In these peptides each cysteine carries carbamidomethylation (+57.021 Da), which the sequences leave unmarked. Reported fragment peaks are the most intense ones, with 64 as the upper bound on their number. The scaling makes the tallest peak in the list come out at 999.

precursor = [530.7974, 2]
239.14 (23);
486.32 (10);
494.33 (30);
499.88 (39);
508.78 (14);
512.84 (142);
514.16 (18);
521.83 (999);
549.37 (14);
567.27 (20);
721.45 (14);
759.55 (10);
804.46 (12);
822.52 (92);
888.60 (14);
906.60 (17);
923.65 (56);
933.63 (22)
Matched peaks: 521.83 -> prec-H2O^2, 822.52 -> y7, 923.65 -> y8, 494.33 -> y4, 239.14 -> b2, 567.27 -> b5, 804.46 -> y7-H2O
Top candidate: HTTVQPLEK[Label:13C(6)15N(2)]
Assignment confidence: 50%
Other contenders: HTTVQPIEK[Label:13C(6)15N(2)] (confidence 50%)
Mass alone cannot separate the I and L versions.

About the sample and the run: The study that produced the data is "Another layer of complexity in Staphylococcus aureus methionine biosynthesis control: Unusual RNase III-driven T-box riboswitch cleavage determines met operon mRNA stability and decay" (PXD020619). Taxon: Staphylococcus aureus subsp. aureus str. Newman. Conditions of this sample: strain: Newman; material: cells; medium: chemically defined medium without methionine; treatment: methionine addition after methionine deprivation; dose: 10 mM methionine. Digestion: trypsin. The fragment scans are low resolution (about ±0.5 m/z).